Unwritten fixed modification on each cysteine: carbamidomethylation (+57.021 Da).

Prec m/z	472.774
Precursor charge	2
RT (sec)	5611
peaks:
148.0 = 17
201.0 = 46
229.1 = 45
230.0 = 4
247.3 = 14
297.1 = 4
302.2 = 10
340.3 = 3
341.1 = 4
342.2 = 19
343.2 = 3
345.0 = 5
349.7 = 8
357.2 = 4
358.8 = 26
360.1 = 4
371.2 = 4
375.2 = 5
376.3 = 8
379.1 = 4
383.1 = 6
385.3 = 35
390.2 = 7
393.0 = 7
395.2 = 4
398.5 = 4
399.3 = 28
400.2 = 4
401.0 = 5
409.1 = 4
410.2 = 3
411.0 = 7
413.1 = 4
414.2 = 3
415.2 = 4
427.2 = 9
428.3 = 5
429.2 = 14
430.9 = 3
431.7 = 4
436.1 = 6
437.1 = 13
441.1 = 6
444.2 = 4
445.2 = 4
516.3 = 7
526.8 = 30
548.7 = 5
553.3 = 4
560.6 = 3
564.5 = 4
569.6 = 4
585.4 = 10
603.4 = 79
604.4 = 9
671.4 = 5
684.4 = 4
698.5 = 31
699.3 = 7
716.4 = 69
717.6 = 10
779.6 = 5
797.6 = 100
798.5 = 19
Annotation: 148.0 [y1], 201.0 [a2], 229.1 [b2], 247.3 [y2], 302.2 [y5++], 342.2 [b3], 349.7 [b6++ or y6-H2O++], 358.8 [y6++], 360.1 [y3], 399.3 [b7++], 429.2 [b4], 516.3 [y4], 585.4 [b5], 603.4 [y5], 604.4 [y5 isotope], 698.5 [b6], 716.4 [y6], 717.6 [y6 isotope], 797.6 [b7], 798.5 [b7 isotope]
Shortlist: {"DLLSRLVE": "high"}
Mods: none
Chemical formula: C41H73N11O14
Matched intensity: 67%
Cleavages seen: 6 of 7
From protein: 26S proteasome regulatory subunit rpn2 (rpn2, O74762)
Position in protein: 653-660
Precursor neutral mass: 943.533 Da
Residues whose order the peaks leave open: D1-L2

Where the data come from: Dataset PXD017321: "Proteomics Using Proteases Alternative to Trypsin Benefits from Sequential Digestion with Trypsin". Species: Schizosaccharomyces pombe OY26. The mass spectrometer used was LTQ Orbitrap Elite, with CID as the fragmentation method. The fragment scans are low resolution (about ±0.5 m/z).